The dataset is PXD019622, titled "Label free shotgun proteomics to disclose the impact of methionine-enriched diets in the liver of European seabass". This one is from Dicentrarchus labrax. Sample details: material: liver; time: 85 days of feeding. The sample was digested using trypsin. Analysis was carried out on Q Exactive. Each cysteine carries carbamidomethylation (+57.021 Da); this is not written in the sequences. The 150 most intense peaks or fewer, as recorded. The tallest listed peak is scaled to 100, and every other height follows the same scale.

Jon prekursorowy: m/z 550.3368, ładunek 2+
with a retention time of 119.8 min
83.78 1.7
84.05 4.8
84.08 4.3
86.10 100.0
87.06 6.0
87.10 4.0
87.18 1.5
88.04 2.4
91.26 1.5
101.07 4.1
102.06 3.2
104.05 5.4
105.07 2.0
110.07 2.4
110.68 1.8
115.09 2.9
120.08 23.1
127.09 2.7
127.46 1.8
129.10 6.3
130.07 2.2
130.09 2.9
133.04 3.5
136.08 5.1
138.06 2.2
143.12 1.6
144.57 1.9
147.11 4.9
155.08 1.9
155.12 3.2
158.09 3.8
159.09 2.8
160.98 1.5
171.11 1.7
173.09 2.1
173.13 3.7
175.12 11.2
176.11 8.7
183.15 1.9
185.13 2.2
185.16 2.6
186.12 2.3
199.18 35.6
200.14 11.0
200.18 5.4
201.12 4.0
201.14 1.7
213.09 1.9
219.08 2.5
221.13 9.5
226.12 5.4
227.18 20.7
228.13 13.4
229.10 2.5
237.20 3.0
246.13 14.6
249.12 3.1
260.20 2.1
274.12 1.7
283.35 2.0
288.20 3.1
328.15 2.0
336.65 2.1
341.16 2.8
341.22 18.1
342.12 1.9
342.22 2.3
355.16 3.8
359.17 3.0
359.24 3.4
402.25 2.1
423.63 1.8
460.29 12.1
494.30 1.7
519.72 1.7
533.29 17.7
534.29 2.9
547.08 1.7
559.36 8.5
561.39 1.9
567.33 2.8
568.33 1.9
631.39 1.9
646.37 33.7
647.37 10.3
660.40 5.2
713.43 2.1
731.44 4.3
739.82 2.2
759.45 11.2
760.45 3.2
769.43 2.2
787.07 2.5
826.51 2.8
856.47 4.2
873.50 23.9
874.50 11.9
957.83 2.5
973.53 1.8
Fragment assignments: 86.10 = Imm-L/I; 199.18 = a(2)+; 646.37 = y(5)+; 873.50 = y(7)+; 227.18 = b(2)+; 341.22 = b(3)+; 533.29 = y(4)+; 228.13 = int(LN); 874.50 = y(7)+ 13C; 175.12 = y(1)+; 759.45 = y(6)+; 200.14 = int(LN-CO); 647.37 = y(5)+ 13C; 87.06 = Imm-N; 200.18 = a(2)+ 13C; 104.05 = Imm-M; 856.47 = y(7)-NH3+; 87.10 = Imm-L/I 13C; 158.09 = y(1)-NH3+; 760.45 = y(6)+ 13C; 288.20 = y(2)+; 359.17 = int(LMN); 534.29 = y(4)+ 13C; 342.22 = b(3)+ 13C; 402.25 = y(3)+; 201.14 = int(LN-CO) 13C
Peptide: LLNILMNLR [99%]
Molecular formula: C49H90N14O12S | Calculated monoisotopic mass: 1098.6583 Da | Mass error: +0.6 ppm | Explained intensity: 59% | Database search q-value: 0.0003 | Precursor neutral mass: 1098.659 Da | Order not shown by the fragments: none